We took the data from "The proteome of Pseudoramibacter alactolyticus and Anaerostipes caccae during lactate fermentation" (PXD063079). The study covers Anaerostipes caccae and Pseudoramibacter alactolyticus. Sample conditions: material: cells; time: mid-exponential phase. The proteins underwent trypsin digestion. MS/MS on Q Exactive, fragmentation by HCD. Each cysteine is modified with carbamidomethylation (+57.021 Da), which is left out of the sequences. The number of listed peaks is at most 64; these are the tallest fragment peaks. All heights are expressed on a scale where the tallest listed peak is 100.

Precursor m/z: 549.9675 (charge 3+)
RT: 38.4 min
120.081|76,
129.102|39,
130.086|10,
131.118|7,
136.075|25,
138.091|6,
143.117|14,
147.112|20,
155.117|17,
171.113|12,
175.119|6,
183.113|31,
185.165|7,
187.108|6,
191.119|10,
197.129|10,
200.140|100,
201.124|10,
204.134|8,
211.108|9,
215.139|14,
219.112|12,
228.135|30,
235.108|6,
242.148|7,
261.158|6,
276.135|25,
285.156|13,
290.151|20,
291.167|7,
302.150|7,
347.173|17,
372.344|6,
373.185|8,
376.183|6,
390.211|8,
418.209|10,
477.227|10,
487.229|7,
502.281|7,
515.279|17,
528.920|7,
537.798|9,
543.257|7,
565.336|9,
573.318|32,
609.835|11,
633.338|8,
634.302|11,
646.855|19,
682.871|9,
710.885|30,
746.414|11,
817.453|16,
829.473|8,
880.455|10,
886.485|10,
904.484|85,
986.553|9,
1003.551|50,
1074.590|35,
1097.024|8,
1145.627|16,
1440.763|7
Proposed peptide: NLGAFAAVSAIRGESGK
Match confidence: 0.99
Not ruled out: n/a
PTMs: none
Formula: C71H118N22O23
Calculated mass: 1646.8740 Da
Explained intensity: 70%
Backbone bonds with an ion: 14 of 16
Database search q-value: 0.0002
Protein's organism: Anaerostipes caccae
Precursor neutral mass: 1646.881 Da
Residues whose order the peaks leave open: N1-L2, G13-E14
Peak annotations: 120.08 is F immonium; 129.10 is y1-H2O; 130.09 is y1-NH3; 143.12 is LG-CO internal; 147.11 is y1; 171.11 is LG internal; 187.11 is y2-NH3; 191.12 is AF-CO internal; 200.14 is a2; 204.13 is y2; 211.11 is b2-NH3; 219.11 is AF internal; 228.14 is b2; 242.15 is LGA internal; 276.14 is GAF internal; 285.16 is b3; 290.15 is AFA internal; 291.17 is y3; 347.17 is GAFA internal; 477.23 is y5; 502.28 is y10^2; 537.80 is y11^2; 573.32 is y12^2; 633.34 is y6; 646.86 is y13^2; 710.89 is y15^2; 746.41 is y7; 817.45 is y8; 904.48 is y9; 1003.55 is y10; 1074.59 is y11; 1145.63 is y12